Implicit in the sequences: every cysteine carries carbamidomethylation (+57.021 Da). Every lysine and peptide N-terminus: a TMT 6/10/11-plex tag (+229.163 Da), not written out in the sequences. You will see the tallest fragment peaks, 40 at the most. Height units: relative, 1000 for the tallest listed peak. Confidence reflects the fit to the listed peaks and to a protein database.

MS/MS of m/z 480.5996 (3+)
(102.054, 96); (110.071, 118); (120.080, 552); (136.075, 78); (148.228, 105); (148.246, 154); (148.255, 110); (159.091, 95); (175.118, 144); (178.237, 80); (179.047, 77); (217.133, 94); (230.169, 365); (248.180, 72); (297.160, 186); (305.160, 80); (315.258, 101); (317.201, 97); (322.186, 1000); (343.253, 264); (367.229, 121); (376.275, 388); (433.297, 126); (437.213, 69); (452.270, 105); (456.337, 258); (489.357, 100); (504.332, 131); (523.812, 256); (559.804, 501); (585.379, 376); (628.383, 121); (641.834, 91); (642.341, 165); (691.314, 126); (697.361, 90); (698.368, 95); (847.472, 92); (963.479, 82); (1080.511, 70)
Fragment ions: 175.118: y1; 322.186: y2; 437.213: y3; 297.160: y4^2; 343.253: b1; 456.337: b2; 585.379: b3; 847.472: b5; 559.804: b7^2; 305.160: y2-NH3; 691.314: y5-NH3; 1080.511: y8-NH3; 315.258: a1; 102.054: immonium E; 120.080: immonium F; 230.169: whole tag
Plausible peptides:
* ILEFDRDFR - firm, 99%
Modified residues: only the fixed ones
Theoretical neutral mass: 1438.7772 Da
Protein: Unconventional myosin-Id (MYO1E, A0ABI7Y7B4)
Position in protein: 552-560
Precursor neutral mass: 1438.777 Da
Order not fixed by the main ion series: F4-D5

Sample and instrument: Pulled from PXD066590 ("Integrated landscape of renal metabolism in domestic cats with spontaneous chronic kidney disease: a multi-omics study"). This sample is of Felis catus origin. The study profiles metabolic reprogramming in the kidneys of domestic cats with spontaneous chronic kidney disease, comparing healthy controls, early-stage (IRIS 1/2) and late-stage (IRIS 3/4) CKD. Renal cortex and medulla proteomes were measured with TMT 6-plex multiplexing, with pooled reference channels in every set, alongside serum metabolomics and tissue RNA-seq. Conditions of this sample: material: kidney cortex. Protease: trypsin. Mass spectrometer: Orbitrap Fusion Lumos.